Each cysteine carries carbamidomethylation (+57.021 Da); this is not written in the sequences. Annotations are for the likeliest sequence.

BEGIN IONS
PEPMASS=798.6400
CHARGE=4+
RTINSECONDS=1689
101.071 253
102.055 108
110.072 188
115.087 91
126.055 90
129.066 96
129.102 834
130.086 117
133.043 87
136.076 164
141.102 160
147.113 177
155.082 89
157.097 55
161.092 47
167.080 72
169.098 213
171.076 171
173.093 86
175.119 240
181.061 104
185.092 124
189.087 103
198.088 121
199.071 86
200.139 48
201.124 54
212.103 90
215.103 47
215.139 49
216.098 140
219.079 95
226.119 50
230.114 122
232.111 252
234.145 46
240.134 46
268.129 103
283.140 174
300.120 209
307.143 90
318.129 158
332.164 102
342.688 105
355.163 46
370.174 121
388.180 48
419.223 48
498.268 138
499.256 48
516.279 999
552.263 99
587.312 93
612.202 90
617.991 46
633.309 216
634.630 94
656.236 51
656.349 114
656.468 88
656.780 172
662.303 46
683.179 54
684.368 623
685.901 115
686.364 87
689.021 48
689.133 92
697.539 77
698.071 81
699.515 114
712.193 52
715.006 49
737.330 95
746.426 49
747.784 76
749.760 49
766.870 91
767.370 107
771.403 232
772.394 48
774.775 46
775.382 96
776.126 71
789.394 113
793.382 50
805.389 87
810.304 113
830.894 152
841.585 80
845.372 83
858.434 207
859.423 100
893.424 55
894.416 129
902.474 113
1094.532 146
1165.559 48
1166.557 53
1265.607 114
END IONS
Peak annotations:
* 147.11 = y(1) +K
* 234.15 = y(2) +S
* 419.22 = y(4) +GQ
* 516.28 = y(5) +P
* 587.31 = y(6) +A
* 684.37 = y(7) +P
* 342.69 = y(7)++
* 771.40 = y(8) +S
* 858.43 = y(9) +S
* 189.09 = b(2) +ST
* 318.13 = b(3) +E
* 789.39 = b(7)
* 902.47 = b(8) +I
* 766.87 = b(13)++
* 830.89 = b(14)++ +Q
* 129.10 = y(1)-H2O
* 130.09 = y(1)-NH3
* 173.09 = y(3)-NH3++
* 498.27 = y(5)-H2O
* 499.26 = y(5)-NH3
* 171.08 = b(2)-H2O
* 300.12 = b(3)-H2O
* 1094.53 = b(20)-NH3++
* 161.09 = a(2)
* 226.12 = internal-APG
* 283.14 = internal-PGQ
* 370.17 = internal-PGQS
* 388.18 = internal-SATQ
* 101.07 = immonium Q
* 102.06 = immonium E
* 767.37 = b(13)++ M+1
Possible sequences:
1. STELKTEIKEEEDQPSTSATQSSPAPGQSK picked at isotope +1 [probable, 90%]
Mods: none; Calculated mass: 3189.5161 Da; Explained intensity: 48%; Observed mass: 3190.531 Da (M+1 peak)

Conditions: Sample from Homo sapiens. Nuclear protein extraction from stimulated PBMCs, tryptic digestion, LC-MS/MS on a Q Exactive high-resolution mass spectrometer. Experimental condition: material: peripheral blood mononuclear cells; treatment: inflammatory stimulation; extract: nuclear proteins; method: Q Exactive LC-MS/MS. The peptides come from proteins digested with trypsin. Acquired with HCD fragmentation.